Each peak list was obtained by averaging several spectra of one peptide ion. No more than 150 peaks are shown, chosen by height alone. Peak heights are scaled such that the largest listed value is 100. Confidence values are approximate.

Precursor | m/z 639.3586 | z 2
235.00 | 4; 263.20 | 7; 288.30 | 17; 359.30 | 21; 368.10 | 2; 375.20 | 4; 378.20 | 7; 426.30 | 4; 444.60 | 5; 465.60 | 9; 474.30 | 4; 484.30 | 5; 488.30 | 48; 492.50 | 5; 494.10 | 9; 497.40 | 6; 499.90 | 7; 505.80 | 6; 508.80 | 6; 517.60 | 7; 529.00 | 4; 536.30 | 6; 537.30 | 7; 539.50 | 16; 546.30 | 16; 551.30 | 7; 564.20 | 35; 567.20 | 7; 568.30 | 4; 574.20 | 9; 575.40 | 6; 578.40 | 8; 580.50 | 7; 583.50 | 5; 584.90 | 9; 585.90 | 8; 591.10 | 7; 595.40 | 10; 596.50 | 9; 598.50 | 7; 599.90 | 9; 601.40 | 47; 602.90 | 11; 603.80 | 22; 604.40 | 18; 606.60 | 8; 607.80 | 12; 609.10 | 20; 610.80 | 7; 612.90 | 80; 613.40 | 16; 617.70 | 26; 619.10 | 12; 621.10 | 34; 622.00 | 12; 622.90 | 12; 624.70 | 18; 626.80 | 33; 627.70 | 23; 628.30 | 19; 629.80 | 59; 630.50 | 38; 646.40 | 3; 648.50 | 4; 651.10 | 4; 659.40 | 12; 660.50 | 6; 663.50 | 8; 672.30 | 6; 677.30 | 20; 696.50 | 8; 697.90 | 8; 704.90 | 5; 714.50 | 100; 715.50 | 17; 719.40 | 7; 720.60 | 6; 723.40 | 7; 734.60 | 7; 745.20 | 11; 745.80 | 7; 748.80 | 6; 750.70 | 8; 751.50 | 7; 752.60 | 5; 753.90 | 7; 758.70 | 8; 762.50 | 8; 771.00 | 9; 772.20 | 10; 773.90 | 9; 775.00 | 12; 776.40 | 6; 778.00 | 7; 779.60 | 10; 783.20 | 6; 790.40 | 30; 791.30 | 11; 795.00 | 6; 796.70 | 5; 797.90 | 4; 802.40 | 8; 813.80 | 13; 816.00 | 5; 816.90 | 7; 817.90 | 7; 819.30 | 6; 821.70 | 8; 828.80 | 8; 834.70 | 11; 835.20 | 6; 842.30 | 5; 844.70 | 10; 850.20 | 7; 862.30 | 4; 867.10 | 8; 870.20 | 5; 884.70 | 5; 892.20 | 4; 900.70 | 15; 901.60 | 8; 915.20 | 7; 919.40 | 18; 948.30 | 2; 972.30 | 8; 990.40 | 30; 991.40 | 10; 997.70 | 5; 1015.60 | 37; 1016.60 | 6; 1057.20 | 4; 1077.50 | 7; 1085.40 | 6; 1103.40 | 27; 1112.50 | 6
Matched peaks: 288.30 [y2] | 359.30 [y3] | 488.30 [y4] | 601.40 [y5] | 714.50 [y6] | 900.70 [y8] | 1015.60 [y9] | 263.20 [b2] | 378.20 [b3] | 564.20 [b5] | 677.30 [b6] | 790.40 [b7] | 919.40 [b8] | 990.40 [b9] | 1103.40 [b10] | 696.50 [y6-H2O] | 546.30 [b5-H2O] | 659.40 [b6-H2O] | 630.50 [precursor-H2O++] | 660.50 [b6-H2O M+1] | 715.50 [y6 M+1] | 791.30 [b7 M+1] | 991.40 [b9 M+1] | 1016.60 [y9 M+1]
Plausible peptides:
1. VYDSVLLEALR - confident, 99%
Mods: none | Elemental formula: C58H96N14O18 | Calculated mass: 1276.7027 Da | Bonds covered: 8 of 10 | Organism: Schizosaccharomyces pombe | Order taken from the database: V1-Y2, S4-V5

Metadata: Source organism: Schizosaccharomyces pombe. Fragmentation technique: CID. Fragment tolerance: 0.5 m/z.